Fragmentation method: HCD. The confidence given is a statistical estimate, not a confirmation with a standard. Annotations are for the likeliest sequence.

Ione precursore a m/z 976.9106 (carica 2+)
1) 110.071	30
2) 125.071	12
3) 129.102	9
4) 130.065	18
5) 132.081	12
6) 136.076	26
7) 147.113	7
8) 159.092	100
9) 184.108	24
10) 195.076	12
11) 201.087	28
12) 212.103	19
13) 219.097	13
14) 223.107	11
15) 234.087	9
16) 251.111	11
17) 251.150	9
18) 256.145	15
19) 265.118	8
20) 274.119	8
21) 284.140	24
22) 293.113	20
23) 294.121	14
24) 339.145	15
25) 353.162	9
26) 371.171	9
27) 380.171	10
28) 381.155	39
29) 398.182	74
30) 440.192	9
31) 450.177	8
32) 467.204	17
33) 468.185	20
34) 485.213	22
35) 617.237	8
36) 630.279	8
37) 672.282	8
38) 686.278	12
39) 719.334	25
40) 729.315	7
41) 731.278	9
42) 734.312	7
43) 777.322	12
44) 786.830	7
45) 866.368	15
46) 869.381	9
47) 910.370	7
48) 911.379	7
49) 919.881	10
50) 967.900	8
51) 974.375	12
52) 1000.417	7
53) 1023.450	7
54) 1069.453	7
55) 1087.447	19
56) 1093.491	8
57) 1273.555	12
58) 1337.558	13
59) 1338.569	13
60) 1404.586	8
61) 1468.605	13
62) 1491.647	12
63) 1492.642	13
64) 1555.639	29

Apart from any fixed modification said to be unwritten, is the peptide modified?
Yes, the peptide bears oxidation on M10.

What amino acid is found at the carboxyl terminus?
It is alanine (A).

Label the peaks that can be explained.
159.092 [imm W], 398.182 [b3], 381.155 [b3-NH3], 110.071 [imm H], 1555.639 [y13], 201.087 [y2-H2O], 136.076 [imm Y], 719.334 [y6], 284.140 [int(PW)], 184.108 [a2], 485.213 [b4], 293.113 [int(YE)], 468.185 [b4-NH3], 212.103 [b2], 1087.447 [b9], 467.204 [b4-H2O], 866.368 [y7], 256.145 [int(PW-CO)], 1338.569 [y11 iso1], 1492.642 [y13-CH4SO iso1], 219.097 [y2], 1468.605 [y12], 1337.558 [y11], 195.076 [b2-NH3], 777.322 [b13-H2O++], 686.278 [b11++], 1491.647 [y13-CH4SO], 974.375 [b8], 380.171 [b3-H2O], 919.881 [y15++], 353.162 [int(PWS-H2O)], 731.278 [b6], 251.150 [int(HI)], 371.171 [int(PWS)], 1093.491 [y9], 265.118 [int(YE-CO)], 967.900 [precursor-H2O++], 274.119 [int(WS)], 617.237 [int(PWSMD)], 911.379 [y15-NH3++], 734.312 [b12-NH3++], 1069.453 [b9-H2O]

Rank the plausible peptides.
NPWSMDENLM[Oxidation]HISYEA (secure)

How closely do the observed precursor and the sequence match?
The mass error is -0.7 ppm, as the calculated m/z is 976.9113.

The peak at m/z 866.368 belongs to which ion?
The identity of the m/z 866.368 peak is y7: the last 7 residues (MHISYEA), charge 1+.

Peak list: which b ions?
b2, b3, b4, b6, b8, b9 and b11.